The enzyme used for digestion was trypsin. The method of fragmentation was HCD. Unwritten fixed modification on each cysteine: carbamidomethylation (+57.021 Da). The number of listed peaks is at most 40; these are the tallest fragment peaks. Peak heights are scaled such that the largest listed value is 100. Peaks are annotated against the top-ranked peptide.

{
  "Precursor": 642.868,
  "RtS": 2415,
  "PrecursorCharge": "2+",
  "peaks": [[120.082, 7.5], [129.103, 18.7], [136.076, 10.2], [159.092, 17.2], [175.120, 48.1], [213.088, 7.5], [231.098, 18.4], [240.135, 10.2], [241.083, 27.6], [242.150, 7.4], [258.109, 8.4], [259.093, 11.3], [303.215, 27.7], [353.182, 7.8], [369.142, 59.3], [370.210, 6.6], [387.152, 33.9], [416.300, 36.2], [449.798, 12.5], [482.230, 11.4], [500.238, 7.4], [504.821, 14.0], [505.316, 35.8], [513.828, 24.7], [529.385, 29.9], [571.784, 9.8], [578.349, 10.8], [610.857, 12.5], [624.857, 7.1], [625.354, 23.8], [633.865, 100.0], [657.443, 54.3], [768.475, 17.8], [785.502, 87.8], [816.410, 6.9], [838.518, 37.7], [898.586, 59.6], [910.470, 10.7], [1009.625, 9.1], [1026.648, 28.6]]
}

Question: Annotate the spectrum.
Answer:
175.120  y1
303.215  y2
416.300  y3
529.385  y4
657.443  y5
785.502  y6
898.586  y7
449.798  y7++
1026.648  y8
513.828  y8++
578.349  y9++
259.093  b2
387.152  b3
500.238  b4
768.475  y6-NH3
1009.625  y8-NH3
505.316  y8-NH3++
241.083  b2-H2O
369.142  b3-H2O
482.230  b4-H2O
231.098  a2
633.865  precursor-H2O++
242.150  internal-QL
258.109  internal-EQ
370.210  internal-QLQ

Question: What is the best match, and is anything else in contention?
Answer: EEQLQQILKR (99%)

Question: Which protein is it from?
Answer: CDK-activating kinase assembly factor MAT1 (MNAT1, P51948), residues 168 to 177.